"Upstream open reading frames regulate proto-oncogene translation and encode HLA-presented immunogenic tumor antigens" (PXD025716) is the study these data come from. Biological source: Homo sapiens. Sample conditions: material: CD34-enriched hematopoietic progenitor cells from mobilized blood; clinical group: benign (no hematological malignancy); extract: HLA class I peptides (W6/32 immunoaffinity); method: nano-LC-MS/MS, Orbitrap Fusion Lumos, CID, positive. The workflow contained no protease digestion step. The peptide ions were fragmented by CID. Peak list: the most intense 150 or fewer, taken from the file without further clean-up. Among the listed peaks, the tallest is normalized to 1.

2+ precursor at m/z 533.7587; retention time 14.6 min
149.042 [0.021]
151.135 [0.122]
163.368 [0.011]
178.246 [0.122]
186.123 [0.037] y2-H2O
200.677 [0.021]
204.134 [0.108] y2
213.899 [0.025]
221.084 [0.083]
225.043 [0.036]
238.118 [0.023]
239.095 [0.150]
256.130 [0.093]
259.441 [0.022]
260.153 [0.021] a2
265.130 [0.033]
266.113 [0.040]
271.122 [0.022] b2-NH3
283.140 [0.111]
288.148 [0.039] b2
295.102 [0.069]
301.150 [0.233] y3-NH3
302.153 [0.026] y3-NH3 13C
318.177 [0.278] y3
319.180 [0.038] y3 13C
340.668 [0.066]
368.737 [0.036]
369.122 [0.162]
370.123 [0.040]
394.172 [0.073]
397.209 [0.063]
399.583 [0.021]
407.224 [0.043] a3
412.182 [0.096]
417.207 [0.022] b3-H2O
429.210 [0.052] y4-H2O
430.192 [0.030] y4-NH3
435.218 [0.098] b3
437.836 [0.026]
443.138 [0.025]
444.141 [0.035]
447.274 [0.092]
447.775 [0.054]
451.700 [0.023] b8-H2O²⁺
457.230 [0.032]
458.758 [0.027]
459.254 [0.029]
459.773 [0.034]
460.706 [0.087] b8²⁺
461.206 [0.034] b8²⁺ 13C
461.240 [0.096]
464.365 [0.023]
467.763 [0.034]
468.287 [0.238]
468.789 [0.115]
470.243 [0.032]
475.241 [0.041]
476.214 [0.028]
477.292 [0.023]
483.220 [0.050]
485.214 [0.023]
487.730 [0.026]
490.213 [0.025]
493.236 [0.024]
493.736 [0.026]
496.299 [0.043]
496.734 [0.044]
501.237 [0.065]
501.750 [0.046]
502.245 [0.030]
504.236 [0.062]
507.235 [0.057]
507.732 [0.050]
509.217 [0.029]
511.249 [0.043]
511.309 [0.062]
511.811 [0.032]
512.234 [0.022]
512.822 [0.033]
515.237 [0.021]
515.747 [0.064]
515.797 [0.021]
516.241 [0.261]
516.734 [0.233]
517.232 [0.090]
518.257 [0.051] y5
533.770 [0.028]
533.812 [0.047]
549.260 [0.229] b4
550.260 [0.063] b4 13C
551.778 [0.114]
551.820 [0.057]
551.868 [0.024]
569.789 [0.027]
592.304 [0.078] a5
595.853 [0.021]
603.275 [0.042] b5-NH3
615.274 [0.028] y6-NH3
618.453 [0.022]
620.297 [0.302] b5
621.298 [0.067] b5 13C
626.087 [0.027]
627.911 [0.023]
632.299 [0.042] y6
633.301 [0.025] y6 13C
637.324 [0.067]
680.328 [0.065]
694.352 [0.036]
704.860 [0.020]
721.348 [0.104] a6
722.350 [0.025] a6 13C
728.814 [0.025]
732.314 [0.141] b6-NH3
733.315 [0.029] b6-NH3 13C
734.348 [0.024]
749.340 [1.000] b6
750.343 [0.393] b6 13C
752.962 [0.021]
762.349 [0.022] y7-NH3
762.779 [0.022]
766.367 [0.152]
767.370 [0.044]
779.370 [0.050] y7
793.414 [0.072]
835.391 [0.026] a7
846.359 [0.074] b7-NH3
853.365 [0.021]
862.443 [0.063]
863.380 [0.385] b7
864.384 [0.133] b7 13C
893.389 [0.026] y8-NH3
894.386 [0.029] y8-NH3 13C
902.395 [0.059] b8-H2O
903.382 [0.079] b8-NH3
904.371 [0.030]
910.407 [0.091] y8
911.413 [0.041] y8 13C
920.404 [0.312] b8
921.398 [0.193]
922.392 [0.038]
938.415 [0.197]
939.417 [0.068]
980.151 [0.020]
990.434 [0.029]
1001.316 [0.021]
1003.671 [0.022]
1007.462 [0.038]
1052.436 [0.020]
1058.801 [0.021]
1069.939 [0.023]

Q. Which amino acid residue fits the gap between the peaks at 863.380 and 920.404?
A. A difference of 57.024 is observed; it matches glycine (G), residue mass 57.021.

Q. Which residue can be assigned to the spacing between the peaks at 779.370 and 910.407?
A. With a residue mass of 131.040, methionine (M) matches the gap of 131.037.

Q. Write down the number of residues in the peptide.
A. Peptide length = 9 residues.

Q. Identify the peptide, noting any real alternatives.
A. RMFNAENGK
P(correct): 99%
Other candidates: nothing close

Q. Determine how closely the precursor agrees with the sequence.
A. From the calculated m/z, 533.7586, an error of +0.3 ppm follows.

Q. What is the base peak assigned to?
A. The signal at m/z 749.340 corresponds to b6, namely the first 6 residues (RMFNAE), charge 1+.

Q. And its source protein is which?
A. Transaldolase (TALDO1, P37837), residues 329 to 337.